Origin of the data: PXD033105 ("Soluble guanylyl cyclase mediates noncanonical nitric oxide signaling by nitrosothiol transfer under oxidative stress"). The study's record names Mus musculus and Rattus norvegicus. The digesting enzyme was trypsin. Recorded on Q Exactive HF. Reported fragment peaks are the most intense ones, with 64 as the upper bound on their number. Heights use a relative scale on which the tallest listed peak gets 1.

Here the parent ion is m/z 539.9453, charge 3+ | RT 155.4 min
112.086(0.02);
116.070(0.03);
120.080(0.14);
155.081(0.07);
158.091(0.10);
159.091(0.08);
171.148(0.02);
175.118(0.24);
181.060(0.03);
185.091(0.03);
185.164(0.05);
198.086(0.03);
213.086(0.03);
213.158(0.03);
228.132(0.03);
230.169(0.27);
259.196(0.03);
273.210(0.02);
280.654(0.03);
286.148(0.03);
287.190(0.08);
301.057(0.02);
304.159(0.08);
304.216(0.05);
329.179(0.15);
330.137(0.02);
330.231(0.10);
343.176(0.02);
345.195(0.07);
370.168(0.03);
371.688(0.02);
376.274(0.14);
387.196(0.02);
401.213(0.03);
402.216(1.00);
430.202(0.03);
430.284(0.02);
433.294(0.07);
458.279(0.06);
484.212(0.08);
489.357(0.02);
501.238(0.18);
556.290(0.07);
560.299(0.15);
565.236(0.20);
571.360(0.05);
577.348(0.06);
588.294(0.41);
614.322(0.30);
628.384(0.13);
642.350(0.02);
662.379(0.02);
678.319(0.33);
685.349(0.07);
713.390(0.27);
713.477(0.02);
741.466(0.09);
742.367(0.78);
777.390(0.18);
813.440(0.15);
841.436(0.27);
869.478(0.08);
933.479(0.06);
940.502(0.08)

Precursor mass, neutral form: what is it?
It is 1616.814 Da, since (m/z − 1.00728) × 3 gives that value.

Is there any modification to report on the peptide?
Yes, the peptide carries a TMT 6/10/11-plex tag on the N-terminus and oxidation on M10.

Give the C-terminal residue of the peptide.
Arginine, written R.

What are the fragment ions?
175.118 y1; 304.159 y2; 565.236 y4; 678.319 y5; 777.390 y6; 933.479 y8; 287.190 b1; 402.216 b2; 588.294 b3; 685.349 b4; 742.367 b5; 841.436 b6; 940.502 b7; 158.091 y1-NH3; 286.148 y2-H2O; 387.196 y3-CH4SO; 501.238 y4-CH4SO; 614.322 y5-CH4SO; 713.390 y6-CH4SO; 869.478 y8-CH4SO; 259.196 a1; 560.299 a3; 813.440 a6; 155.081 internal PG; 185.164 internal VL-CO; 213.158 internal VL; 228.132 internal LN; 112.086 immonium R-NH3; 159.091 immonium W; 230.169 intact tag

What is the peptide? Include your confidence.
1. (tmt)-GDWPGVVLNM(ox)ER, firm, 99%

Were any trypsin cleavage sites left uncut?
No missed sites.